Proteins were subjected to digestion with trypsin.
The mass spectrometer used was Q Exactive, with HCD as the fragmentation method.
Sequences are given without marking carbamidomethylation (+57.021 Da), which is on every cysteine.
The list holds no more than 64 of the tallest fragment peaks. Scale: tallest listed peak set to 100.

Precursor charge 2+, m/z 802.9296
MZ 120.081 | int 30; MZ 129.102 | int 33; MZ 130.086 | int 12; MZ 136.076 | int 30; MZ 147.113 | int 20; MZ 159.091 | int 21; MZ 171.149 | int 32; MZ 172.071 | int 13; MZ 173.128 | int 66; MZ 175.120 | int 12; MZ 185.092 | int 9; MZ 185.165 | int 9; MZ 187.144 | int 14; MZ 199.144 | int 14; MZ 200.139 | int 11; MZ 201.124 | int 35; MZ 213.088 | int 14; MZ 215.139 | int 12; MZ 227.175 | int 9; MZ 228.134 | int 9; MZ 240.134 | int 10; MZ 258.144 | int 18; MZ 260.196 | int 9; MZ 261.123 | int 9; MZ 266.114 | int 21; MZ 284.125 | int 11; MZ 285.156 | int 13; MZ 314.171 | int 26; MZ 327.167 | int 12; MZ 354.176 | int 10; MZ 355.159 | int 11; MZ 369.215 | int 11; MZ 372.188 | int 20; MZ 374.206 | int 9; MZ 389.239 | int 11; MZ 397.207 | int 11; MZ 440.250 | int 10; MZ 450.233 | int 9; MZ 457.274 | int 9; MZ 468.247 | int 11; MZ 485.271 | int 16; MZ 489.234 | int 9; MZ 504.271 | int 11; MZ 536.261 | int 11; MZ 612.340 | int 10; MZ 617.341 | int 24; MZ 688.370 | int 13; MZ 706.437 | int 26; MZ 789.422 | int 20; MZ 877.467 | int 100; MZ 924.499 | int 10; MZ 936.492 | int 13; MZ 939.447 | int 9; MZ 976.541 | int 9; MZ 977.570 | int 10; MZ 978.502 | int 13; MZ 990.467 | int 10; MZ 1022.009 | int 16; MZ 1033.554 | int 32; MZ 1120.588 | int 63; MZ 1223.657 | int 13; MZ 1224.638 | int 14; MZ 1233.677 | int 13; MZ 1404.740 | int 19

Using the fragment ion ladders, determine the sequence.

Given a precursor m/z of 802.9296 and a charge of 2+, the neutral mass equals 1603.845 Da.

Reading from the C-terminal end, the y series starts at water plus a proton (19.018):
y1 147.113: +128.095 = K
y2 260.196: +113.083 = L/I
y3 389.239: +129.043 = E
y4 504.271: +115.032 = D
y5 617.341: +113.070 = L/I
y7 877.467: +260.126 = perhaps L/I + M(+15.99), or P + Y (order unknown)
y8 976.541: +99.074 = V
y9 1033.554: +57.013 = G
y10 1120.588: +87.034 = S
y11 1233.677: +113.089 = L/I
y13 1404.740: +171.063 = perhaps G + N (order unknown)
MH+ - last y ion: 200.11 = perhaps L/I + S, or T + V (order unknown)

b ladder, read from the N-terminal end, beginning with a proton (1.007):
b2 201.124: +200.117 = perhaps L/I + S, or T + V (order unknown)
b3 258.144: +57.020 = G
b4 372.188: +114.044 = N
b5 485.271: +113.083 = L/I

Reading, N- to C-terminus: {200.117}GNLSGV{260.126}LDELK (unresolved stretches are given as masses). L is written for L/I.

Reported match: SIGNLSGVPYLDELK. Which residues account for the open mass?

200.117 = SI (calculated 200.116)
260.126 = PY (calculated 260.116)
Calculated mass 1603.846 Da; observed 1603.845 Da.

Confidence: secure, 99%
Annotated peaks: y1-H2O at 129.10; y1-NH3 at 130.09; imm. Y at 136.08; y1 at 147.11; internal-GN at 172.07; a2 at 173.13; internal-NL-CO at 200.14; b2 at 201.12; internal-NL at 228.13; b3-H2O at 240.13; b3 at 258.14; y2 at 260.20; internal-PY at 261.12; internal-IGN at 285.16; b4-H2O at 354.18; b4-NH3 at 355.16; b4 at 372.19; internal-PYL at 374.21; y3 at 389.24; a5 at 457.27; b5-NH3 at 468.25; b5 at 485.27; internal-PYLD at 489.23; y4 at 504.27; y5 at 617.34; y7 at 877.47; y8 at 976.54; y9 at 1033.55; y10 at 1120.59; y11 at 1233.68; y13 at 1404.74